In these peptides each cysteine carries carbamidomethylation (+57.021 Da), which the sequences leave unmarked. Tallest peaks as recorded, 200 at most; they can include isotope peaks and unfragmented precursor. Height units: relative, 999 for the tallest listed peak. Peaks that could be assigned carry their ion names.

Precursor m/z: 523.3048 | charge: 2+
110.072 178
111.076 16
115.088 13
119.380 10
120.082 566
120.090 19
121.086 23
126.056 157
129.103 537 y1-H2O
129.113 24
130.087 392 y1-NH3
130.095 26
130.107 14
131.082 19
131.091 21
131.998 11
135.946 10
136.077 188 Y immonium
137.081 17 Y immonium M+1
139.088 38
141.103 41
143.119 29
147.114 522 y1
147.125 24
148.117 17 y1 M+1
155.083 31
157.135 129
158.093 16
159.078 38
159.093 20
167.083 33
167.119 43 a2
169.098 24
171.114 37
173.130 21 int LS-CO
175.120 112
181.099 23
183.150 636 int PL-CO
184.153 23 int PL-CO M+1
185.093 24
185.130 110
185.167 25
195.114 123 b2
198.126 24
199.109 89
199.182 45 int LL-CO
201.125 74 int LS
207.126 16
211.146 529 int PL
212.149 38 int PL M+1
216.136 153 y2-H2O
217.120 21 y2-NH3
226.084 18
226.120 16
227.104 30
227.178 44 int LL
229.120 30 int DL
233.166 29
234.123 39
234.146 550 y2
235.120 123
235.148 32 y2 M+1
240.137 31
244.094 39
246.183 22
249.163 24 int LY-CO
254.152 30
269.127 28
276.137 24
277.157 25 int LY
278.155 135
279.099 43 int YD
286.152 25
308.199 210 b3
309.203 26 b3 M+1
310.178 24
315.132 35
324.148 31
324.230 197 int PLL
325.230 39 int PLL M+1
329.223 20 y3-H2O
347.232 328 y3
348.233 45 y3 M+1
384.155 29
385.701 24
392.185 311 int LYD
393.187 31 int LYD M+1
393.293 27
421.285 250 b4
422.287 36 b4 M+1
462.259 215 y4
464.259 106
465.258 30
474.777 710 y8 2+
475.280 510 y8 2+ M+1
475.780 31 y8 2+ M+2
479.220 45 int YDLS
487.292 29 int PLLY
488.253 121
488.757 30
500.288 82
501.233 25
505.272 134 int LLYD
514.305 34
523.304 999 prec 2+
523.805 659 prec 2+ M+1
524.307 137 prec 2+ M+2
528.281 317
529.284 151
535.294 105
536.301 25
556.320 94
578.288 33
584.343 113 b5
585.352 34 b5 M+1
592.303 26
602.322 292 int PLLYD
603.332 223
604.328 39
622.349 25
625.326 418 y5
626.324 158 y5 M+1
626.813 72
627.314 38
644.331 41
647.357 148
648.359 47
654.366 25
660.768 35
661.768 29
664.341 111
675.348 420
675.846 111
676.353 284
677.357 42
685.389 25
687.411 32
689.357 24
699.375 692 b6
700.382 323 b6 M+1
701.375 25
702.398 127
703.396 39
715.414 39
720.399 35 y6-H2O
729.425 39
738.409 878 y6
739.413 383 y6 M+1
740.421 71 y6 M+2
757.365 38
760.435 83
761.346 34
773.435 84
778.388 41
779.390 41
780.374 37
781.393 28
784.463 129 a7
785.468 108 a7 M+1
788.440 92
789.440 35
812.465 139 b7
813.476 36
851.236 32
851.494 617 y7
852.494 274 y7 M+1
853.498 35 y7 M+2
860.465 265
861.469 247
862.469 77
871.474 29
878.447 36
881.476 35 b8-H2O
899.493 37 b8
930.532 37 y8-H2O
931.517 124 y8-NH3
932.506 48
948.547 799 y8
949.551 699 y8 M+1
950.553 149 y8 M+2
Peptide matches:
#1 PPLLYDLSK (confidence 0.99)
Formula: C50H80N10O14
Calculated mass: 1044.5855 Da
Matched intensity: 68%
Bond coverage: 8 of 8
Source protein: Arylsulfatase A (ARSA, P15289)
Residues: 425-433

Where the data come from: The biological source of the sample is Homo sapiens. Dissociation method: HCD.